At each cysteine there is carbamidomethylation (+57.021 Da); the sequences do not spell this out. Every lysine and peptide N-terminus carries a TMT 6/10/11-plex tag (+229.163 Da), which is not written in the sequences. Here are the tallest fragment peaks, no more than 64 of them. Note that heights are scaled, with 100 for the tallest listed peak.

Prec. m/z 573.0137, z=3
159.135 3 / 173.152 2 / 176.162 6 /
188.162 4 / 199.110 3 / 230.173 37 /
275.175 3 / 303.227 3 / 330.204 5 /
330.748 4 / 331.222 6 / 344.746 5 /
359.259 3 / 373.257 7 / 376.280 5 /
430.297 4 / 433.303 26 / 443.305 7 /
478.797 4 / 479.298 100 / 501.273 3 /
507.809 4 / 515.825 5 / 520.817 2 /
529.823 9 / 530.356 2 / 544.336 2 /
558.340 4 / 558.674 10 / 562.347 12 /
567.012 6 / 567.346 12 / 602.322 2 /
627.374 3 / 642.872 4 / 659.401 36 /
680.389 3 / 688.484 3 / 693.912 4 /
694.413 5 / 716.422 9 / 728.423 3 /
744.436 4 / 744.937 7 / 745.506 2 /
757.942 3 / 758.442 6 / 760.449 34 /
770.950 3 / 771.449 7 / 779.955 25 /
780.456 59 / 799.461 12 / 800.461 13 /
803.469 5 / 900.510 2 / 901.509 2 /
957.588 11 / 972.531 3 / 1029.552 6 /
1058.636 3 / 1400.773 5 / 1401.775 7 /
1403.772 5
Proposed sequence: TKGPDTPEGK (confident, 99%)
Theoretical neutral mass: 1716.0026 Da
Error: +9.7 ppm
Intensity explained: 56%
Cleavages seen: 8 of 9
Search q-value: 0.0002
Protein: Formate dehydrogenase, alpha subunit (Dhaf_4271, B8FUK6)
Observed mass: 1716.019 Da
Peaks accounted for: b5^2 479.298; intact tag 230.173; y4 659.401; y5 760.449; y2 433.303; y3 562.347; b5 957.588; b6^2 529.823; b3^2 373.257; y8 1029.552; parent-H2O^3 567.012; b1 331.222; y1 376.280; b2^2 344.746; y4^2 330.204; y9^2 iso1 694.413; b8^2 642.872; y9^2 693.912; y7 972.531; a1 303.227; int(TP) 199.110; int(KGPD) 627.374; b2 688.484; b6 1058.636; b6-H2O^2 520.817; b3 745.506; y3-H2O 544.336

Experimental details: The sample material stems from Desulfitobacterium hafniense DCB-2. Protease for the digest: trypsin. The peptide ions were fragmented by HCD; the mass spectrometer was Orbitrap Fusion Lumos.